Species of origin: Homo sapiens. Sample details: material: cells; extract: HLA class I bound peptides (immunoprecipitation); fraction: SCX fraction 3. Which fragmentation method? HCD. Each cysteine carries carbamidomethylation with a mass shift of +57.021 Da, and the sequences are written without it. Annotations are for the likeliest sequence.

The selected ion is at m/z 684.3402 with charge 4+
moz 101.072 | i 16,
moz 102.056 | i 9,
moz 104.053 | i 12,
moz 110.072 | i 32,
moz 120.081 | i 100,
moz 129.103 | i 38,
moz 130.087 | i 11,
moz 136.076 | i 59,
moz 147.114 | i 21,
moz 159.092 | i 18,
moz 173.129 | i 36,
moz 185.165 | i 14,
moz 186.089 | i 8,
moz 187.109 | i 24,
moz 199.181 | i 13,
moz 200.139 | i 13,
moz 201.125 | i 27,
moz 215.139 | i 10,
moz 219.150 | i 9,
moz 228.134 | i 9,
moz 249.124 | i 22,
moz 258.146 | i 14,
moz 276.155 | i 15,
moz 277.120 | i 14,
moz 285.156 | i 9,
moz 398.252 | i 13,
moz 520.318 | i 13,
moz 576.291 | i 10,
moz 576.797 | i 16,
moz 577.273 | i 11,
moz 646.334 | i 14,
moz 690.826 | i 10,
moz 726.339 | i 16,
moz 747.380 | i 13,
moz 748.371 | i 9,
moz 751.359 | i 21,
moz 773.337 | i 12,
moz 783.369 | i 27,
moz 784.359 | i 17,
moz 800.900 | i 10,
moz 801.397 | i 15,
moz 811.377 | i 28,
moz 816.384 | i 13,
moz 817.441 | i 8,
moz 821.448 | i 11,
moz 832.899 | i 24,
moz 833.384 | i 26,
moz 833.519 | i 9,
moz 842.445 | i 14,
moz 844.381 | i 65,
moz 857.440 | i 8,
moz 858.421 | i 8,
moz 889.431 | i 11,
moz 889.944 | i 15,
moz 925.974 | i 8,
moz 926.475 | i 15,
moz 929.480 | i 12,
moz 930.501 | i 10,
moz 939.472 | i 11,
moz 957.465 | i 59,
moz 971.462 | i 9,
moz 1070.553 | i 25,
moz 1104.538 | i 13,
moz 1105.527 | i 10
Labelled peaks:
102.06  imm. E
104.05  imm. M
110.07  imm. H
120.08  imm. F
129.10  y1-H2O
130.09  y1-NH3
147.11  y1
159.09  imm. W
186.09  NA internal
187.11  a2
258.15  y2-H2O
276.16  y2
285.16  VNA internal
576.80  b11-NH3 2+
690.83  y10 2+
726.34  y11 2+
751.36  b14 2+
773.34  b7
783.37  y12 2+
800.90  y13-CH4SO 2+
801.40  y13-CH4SO 2+ iso1
811.38  y6
816.38  b15-NH3 2+
832.90  y13 2+
844.38  b8
857.44  y14-CH4SO 2+
889.43  y14 2+
939.47  y7
957.47  b9
1070.55  b10
Possible identities:
* DVERTDGALLVNAM(+15.99)FFKPHWDEK (confidence 0.99)
PTMs: oxidation on M14
Formula: C123H184N32O37S
Calculated mass: 2733.3221 Da
Error: +3.5 ppm
Bond coverage: 12 of 22
Protein match: Serpin H1 (SERPINH1, P50454)
Protein positions: 191-213
Species: Homo sapiens
Stretches of unproven order: D1-G7, P18-D21